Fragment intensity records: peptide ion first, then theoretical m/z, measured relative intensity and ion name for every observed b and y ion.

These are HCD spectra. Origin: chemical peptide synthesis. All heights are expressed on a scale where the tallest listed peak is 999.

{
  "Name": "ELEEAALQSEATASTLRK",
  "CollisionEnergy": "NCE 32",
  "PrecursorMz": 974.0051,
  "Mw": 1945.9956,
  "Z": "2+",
  "ms2": {"243.134": [161, "b2"],"303.214": [57, "y2"],"372.177": [152, "b3"],"416.298": [43, "y3"],"501.219": [110, "b4"],"517.346": [72, "y4"],"572.256": [185, "b5"],"604.378": [121, "y5"],"643.293": [256, "b6"],"652.862": [61, "y12^2"],"675.415": [130, "y6"],"688.381": [79, "y13^2"],"723.899": [70, "y14^2"],"756.377": [102, "b7"],"776.462": [180, "y7"],"788.420": [50, "y15^2"],"847.500": [324, "y8"],"852.942": [89, "y16^2"],"976.542": [240, "y9"],"1063.574": [999, "y10"],"1191.633": [939, "y11"],"1304.717": [813, "y12"],"1375.754": [645, "y13"],"1446.791": [357, "y14"],"1575.834": [91, "y15"],"1704.876": [76, "y16"]}
}

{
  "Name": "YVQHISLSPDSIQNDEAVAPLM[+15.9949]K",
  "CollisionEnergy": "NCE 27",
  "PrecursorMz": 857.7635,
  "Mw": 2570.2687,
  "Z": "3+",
  "ms2": {"147.113": [38, "y1"],"263.139": [19, "b2"],"294.148": [103, "y2"],"391.198": [19, "b3"],"407.232": [31, "y3"],"464.748": [8, "b8^2"],"504.285": [999, "y4"],"513.274": [9, "b9^2"],"528.257": [58, "b4"],"552.274": [5, "y10^2"],"570.788": [33, "b10^2"],"575.322": [604, "y5"],"614.304": [128, "b11^2"],"616.303": [49, "y11^2"],"641.341": [176, "b5"],"670.846": [25, "b12^2"],"672.845": [6, "y12^2"],"674.391": [198, "y6"],"728.373": [70, "b6"],"734.875": [29, "b13^2"],"745.428": [182, "y7"],"791.897": [27, "b14^2"],"822.401": [60, "y15^2"],"841.457": [126, "b7"],"849.410": [50, "b15^2"],"865.917": [22, "y16^2"],"874.470": [122, "y8"],"913.931": [48, "b16^2"],"928.489": [305, "b8"],"949.450": [68, "b17^2"],"989.497": [103, "y9"],"998.984": [22, "b18^2"],"1034.503": [12, "b19^2"],"1103.540": [186, "y10"],"1140.568": [63, "b10"],"1227.600": [120, "b11"],"1231.599": [102, "y11"],"1340.684": [94, "b12"],"1344.683": [8, "y12"],"1468.743": [42, "b13"],"1697.813": [6, "b15"]}
}

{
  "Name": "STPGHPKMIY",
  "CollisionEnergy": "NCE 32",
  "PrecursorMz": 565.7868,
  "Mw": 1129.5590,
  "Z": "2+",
  "ms2": {"182.081": [781, "y1"],"189.087": [425, "b2"],"295.165": [253, "y2"],"394.710": [241, "y6^2"],"423.221": [84, "y7^2"],"426.206": [28, "y3"],"471.747": [999, "y8^2"],"475.250": [57, "b9^2"],"480.220": [125, "b5"],"522.271": [70, "y9^2"],"554.301": [84, "y4"],"651.353": [833, "y5"],"705.368": [49, "b7"],"788.412": [124, "y6"],"836.408": [108, "b8"],"845.434": [128, "y7"],"942.487": [676, "y8"],"949.492": [74, "b9"]}
}

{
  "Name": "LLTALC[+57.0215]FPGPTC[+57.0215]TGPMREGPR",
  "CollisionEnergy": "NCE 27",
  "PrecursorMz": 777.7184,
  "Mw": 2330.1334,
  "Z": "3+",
  "ms2": {"175.119": [115, "y1"],"227.175": [161, "b2"],"328.223": [66, "b3"],"399.260": [127, "b4"],"512.344": [72, "b5"],"679.819": [68, "y12^2"],"708.330": [96, "y13^2"],"756.856": [999, "y14^2"],"830.390": [398, "y15^2"],"910.405": [619, "y16^2"],"966.948": [357, "y17^2"],"1002.466": [263, "y18^2"],"1052.990": [429, "y19^2"]}
}

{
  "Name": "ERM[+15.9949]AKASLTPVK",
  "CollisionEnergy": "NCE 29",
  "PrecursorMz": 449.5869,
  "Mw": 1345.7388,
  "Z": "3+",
  "ms2": {"147.113": [999, "y1"],"246.181": [47, "y2"],"286.151": [53, "b2"],"343.234": [411, "y3"],"352.181": [196, "b6^2"],"395.697": [45, "b7^2"],"444.282": [192, "y4"],"452.239": [108, "b8^2"],"502.763": [385, "b9^2"],"504.223": [242, "b4"],"551.290": [129, "b10^2"],"557.366": [55, "y5"],"600.824": [109, "b11^2"],"632.318": [157, "b5"],"644.398": [272, "y6"],"703.356": [52, "b6"],"715.435": [210, "y7"],"903.472": [32, "b8"]}
}

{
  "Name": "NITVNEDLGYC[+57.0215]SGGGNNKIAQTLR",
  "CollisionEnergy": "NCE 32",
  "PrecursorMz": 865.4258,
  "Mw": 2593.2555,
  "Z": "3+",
  "ms2": {"175.119": [431, "y1"],"228.134": [999, "b2"],"288.203": [135, "y2"],"329.182": [484, "b3"],"389.251": [275, "y3"],"517.309": [298, "y4"],"588.346": [925, "y5"],"614.841": [89, "y12^2"],"658.357": [225, "y13^2"],"671.336": [63, "b6"],"701.430": [410, "y6"],"738.373": [431, "y14^2"],"786.363": [48, "b7"],"819.904": [312, "y15^2"],"829.525": [128, "y7"],"848.415": [924, "y16^2"],"904.957": [563, "y17^2"],"943.568": [129, "y8"],"962.471": [493, "y18^2"],"1026.992": [296, "y19^2"],"1084.013": [662, "y20^2"],"1114.633": [107, "y10"],"1133.548": [253, "y21^2"],"1171.654": [201, "y11"],"1184.072": [423, "y22^2"],"1228.676": [416, "y12"],"1315.708": [389, "y13"],"1475.738": [426, "y14"],"1638.802": [115, "y15"],"1695.823": [247, "y16"]}
}

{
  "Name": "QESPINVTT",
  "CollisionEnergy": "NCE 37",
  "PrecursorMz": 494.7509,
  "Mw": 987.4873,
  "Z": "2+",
  "ms2": {"120.066": [999, "y1"],"221.113": [416, "y2"],"258.108": [97, "b2"],"345.140": [154, "b3"],"442.193": [68, "b4"],"555.277": [157, "b5"],"669.320": [117, "b6"]}
}

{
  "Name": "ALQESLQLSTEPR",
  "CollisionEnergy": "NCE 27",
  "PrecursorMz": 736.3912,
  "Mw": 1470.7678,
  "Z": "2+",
  "ms2": {"175.119": [34, "y1"],"185.128": [273, "b2"],"272.172": [760, "y2"],"313.187": [347, "b3"],"401.214": [205, "y3"],"415.722": [21, "y7^2"],"442.230": [170, "b4"],"502.262": [267, "y4"],"529.262": [146, "b5"],"589.294": [999, "y5"],"642.346": [131, "b6"],"644.331": [261, "y11^2"],"700.873": [35, "y12^2"],"702.378": [798, "y6"],"770.404": [176, "b7"],"830.437": [947, "y7"],"883.488": [187, "b8"],"943.521": [492, "y8"],"970.520": [33, "b9"],"1030.553": [834, "y9"],"1159.595": [807, "y10"],"1287.654": [191, "y11"]}
}

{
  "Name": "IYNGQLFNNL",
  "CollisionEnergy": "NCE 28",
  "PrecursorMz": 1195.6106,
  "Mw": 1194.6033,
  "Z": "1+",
  "ms2": {"277.155": [113, "b2"],"360.188": [137, "y3"],"391.198": [158, "b3"],"448.219": [236, "b4"],"507.256": [175, "y4"],"576.278": [999, "b5"],"620.340": [391, "y5"],"689.362": [772, "b6"],"836.430": [363, "b7"],"950.473": [193, "b8"]}
}

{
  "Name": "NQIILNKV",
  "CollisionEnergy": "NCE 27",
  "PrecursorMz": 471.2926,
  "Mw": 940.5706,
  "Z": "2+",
  "ms2": {"118.086": [67, "y1"],"243.109": [999, "b2"],"246.181": [172, "y2"],"356.193": [474, "b3"],"360.224": [260, "y3"],"412.753": [31, "b7^2"],"473.308": [512, "y4"],"586.392": [888, "y5"],"699.476": [974, "y6"]}
}